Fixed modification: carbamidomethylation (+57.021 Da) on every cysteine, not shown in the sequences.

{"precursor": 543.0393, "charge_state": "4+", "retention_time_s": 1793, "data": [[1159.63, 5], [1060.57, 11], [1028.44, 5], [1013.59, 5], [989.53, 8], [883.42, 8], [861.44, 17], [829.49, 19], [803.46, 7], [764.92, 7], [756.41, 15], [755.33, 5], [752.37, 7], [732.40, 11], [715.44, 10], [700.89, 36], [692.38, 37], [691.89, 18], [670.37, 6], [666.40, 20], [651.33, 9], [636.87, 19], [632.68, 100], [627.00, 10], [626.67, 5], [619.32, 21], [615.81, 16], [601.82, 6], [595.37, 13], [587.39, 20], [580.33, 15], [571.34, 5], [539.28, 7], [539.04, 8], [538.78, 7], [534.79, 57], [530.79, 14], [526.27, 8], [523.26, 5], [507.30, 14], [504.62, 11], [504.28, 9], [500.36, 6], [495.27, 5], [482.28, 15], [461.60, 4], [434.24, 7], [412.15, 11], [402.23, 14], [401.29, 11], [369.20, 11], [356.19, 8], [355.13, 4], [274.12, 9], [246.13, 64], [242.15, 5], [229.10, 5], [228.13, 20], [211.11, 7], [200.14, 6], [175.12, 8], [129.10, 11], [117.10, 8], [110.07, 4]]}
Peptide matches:
  CLPRQDEEKPLHALLHGR, 0.99
Formula: C93H153N31O27S; Calculated mass: 2168.1273 Da; Bonds covered: 10 of 17; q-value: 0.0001; Protein: Insulin-like growth factor-binding protein 5 (IGFBP5, P24593); Position in protein: 80-97; Observed mass: 2168.128 Da; Residues the ladder does not order: P3-E8, P10-L11, H16-G17
Fragment assignments: {"110.07": "imm(H)", "175.12": "y1", "246.13": "a2", "274.12": "b2", "369.20": "y3", "402.23": "y7(2+)", "482.28": "y4", "507.30": "y9(2+)", "538.78": "precursor-NH3(4+)", "539.04": "precursor-NH3(4+)+i", "539.28": "precursor-NH3(4+)+2i", "595.37": "y5", "632.68": "y16(3+)", "666.40": "y6", "670.37": "y17(3+)", "752.37": "b12(2+)", "755.33": "int(PRQDEE)", "803.46": "y7", "1013.59": "y9", "1028.44": "b8"}
Likely co-fragmented peptide: VQQLVAKELGQTGTR, 3+, precursor 543.31. Ions: b2 228.13, b3 356.19, y4 434.24, y6 619.32, y7 732.40, y8 861.44, y9 989.53, y10 1060.57

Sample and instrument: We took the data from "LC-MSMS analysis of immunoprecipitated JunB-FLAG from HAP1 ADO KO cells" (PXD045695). Sample source (organism): Homo sapiens. The peptides come from proteins digested with trypsin. Instrument: Orbitrap Eclipse; fragmentation: HCD.